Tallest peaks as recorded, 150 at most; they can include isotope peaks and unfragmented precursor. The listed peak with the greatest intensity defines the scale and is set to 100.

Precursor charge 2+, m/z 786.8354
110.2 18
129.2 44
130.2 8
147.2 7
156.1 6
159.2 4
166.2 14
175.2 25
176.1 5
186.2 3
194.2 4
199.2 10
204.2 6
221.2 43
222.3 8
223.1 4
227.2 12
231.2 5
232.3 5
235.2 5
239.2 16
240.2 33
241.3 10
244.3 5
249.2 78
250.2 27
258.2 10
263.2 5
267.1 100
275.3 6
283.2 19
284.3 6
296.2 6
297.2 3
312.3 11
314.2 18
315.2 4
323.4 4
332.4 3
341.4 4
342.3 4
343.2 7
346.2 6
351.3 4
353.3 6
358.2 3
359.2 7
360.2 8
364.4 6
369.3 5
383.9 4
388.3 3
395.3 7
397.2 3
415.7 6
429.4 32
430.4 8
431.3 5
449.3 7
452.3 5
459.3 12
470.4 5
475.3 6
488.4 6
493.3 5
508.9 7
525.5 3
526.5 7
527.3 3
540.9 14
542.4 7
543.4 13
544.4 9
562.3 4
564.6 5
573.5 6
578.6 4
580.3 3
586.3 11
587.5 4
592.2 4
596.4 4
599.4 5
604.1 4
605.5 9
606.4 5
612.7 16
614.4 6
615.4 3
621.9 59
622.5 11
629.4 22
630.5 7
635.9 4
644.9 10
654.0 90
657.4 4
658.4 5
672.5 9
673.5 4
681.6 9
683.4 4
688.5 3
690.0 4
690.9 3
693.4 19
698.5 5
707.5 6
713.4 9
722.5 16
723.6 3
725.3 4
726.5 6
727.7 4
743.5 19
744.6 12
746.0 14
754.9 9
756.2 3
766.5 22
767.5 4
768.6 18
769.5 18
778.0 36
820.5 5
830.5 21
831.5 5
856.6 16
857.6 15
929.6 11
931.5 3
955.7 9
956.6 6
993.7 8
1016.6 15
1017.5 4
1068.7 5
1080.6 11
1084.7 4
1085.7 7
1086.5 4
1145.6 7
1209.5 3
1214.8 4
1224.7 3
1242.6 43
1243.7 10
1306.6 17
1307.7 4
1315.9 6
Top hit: EHPESYHSFM[Oxidation]HR [confident, 99%]
Modified residues: oxidation on M10 | Chemical formula: C68H93N21O21S | Calculated mass: 1571.6576 Da | Precursor mass error: -0.8 ppm | Measured neutral mass: 1571.656 Da | Stretches of unproven order: S8-F9
Peak assignments:
267.1: b2
654.0: y10++
249.2: b2-H2O
778.0: precursor-H2O++
175.2: y1
830.5: y6
693.4: y5
110.2: immonium H
1306.6: y10
239.2: a2
722.5: y11++
540.9: y8++
459.3: y3
1080.6: y8
312.3: y2
605.5: y9++
475.3: b4-H2O
346.2: b3-H2O
364.4: b3
493.3: b4
831.5: y6 iso1
725.3: b6-H2O
1307.7: y10 iso1
562.3: b5-H2O
1209.5: y9
580.3: b5

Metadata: Sample details: organism: Salmonella enterica serovar Typhimurium; material: cells; medium: M9CA medium with glucose. Digested with trypsin. What were the spectra measured on? Orbitrap Fusion Lumos. Low-resolution MS/MS; allow 0.5 m/z on fragment masses.